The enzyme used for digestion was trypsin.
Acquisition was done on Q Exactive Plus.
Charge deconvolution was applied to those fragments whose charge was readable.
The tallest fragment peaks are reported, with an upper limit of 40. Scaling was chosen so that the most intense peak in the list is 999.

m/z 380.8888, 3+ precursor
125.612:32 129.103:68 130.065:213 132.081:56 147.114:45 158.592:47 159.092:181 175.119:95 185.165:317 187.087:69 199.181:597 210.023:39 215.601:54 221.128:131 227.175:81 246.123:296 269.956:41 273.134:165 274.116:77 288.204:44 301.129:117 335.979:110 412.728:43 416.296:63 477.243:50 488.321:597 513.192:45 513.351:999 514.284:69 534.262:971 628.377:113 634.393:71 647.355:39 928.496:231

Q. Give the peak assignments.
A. y1 175.119; y2 288.204; y3 416.296; y4 513.351; y5 628.377; y7 928.496; y8^2+ 514.284; a2 185.165; immonium W 159.092

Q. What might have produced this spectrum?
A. {"LVNWDPKLR": "very strong, 99%"}

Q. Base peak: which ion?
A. mz=513.351; ion=y4; description=the last 4 residues (PKLR), charge 1+

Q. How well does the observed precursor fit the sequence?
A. m/z calculated: 380.8890. Resulting error: -0.5 ppm.

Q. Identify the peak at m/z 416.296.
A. For m/z 416.296, the assignment is y3: the last 3 residues (KLR), charge 1+.

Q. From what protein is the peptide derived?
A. Valine--tRNA ligase (valS, Q8XCB3), residues 172 to 180.